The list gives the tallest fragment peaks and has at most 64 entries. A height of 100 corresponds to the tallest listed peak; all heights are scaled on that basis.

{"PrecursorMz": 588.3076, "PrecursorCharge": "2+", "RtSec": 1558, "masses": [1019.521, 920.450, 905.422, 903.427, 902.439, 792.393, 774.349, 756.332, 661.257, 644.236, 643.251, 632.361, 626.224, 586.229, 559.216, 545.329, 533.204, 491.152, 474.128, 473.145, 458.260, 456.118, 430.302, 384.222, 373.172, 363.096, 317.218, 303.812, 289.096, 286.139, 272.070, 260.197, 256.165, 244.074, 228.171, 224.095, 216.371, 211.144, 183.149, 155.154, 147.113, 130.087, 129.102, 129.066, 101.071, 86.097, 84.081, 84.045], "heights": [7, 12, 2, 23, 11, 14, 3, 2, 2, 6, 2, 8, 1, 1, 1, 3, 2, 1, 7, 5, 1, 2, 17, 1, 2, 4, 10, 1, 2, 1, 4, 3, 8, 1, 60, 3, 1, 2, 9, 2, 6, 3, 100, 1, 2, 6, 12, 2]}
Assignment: [+57.0215]-VVQC[+57.0215]SDLGLK
Estimated probability: 0.85
Modifications: carbamidomethylation on the N-terminus and carbamidomethylation on C4; Elemental formula: C49H86N14O17S; Monoisotopic mass: 1174.6016 Da; Intensity explained: 84%; Cleavages seen: 9 of 9; From protein: Biglycan (Bgn, P28653); Protein positions: 74-83; Stretches of unproven order: none
Labelled peaks:
ion	m/z
immonium Q-NH3	84.045
immonium K-NH3	84.081
immonium L/I	86.097
immonium Q	101.071
a1	129.102
y1-NH3	130.087
y1	147.113
a2	228.171
b2	256.165
y2	260.197
int. DLG	286.139
int. QC[+57.0215]	289.096
y3	317.218
int. C[+57.0215]SD	363.096
int. SDLG	373.172
b3	384.222
y4	430.302
int. QC[+57.0215]SD	491.152
y5	545.329
y6	632.361
y7	792.393
y8-H2O	902.439
y8-NH3	903.427
y8	920.450
y9	1019.521

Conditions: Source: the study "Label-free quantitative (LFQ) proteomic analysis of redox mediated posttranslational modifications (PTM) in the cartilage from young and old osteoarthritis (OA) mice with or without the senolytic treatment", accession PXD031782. The analysed material came from Mus musculus. Conditions of this sample: strain: C57BL/6; material: knee joint cartilage; health: osteoarthritis (anterior cruciate ligament transection). enzyme=trypsin. The instrument used was Q Exactive HF.